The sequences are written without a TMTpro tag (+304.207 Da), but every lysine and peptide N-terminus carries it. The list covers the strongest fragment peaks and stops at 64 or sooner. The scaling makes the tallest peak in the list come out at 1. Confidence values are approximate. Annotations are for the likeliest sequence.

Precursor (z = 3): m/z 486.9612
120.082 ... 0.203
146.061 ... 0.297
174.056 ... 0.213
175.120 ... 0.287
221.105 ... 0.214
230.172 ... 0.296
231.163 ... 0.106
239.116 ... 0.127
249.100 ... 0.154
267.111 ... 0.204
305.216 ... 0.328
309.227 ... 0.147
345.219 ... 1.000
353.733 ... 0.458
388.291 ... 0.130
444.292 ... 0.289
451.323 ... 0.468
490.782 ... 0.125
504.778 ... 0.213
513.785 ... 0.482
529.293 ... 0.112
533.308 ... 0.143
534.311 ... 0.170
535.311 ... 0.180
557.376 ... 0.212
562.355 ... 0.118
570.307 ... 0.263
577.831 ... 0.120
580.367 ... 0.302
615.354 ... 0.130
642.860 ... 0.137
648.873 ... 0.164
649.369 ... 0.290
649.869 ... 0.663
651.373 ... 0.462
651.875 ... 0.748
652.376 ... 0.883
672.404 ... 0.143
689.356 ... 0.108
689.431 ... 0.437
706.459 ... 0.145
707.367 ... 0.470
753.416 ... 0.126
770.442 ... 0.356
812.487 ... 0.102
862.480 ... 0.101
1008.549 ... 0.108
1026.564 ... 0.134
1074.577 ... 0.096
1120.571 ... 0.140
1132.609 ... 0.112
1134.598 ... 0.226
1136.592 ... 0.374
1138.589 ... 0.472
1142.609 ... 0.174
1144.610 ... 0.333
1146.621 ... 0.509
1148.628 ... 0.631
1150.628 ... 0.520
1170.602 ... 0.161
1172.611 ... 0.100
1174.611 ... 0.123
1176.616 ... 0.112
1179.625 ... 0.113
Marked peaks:
m/z 451.323: y1
m/z 305.216: whole tag
m/z 580.367: y2
m/z 504.778: b6^2+
m/z 557.376: b2-NH3
m/z 490.782: y6-H2O^2+
m/z 562.355: y2-H2O
m/z 1008.549: b6
m/z 231.163: b1^2+
m/z 862.480: b5-NH3
Shortlist: {"RLSAM[Oxidation]EK": "probable"}
Calculated monoisotopic mass: 1457.8521 Da
Matched intensity: 12%
Source protein: Myelin protein P0 (Mpz, P27573)
Position in protein: 193-199
Neutral mass: 1457.862 Da
Residues the ladder does not order: L2-M5

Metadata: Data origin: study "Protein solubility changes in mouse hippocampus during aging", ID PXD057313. The sample is from Mus musculus. Experimental condition: run type: fraction series; material: hippocampus; fraction: 6. Cleavage enzyme: trypsin. Data were collected with HCD fragmentation on Orbitrap Exploris 480.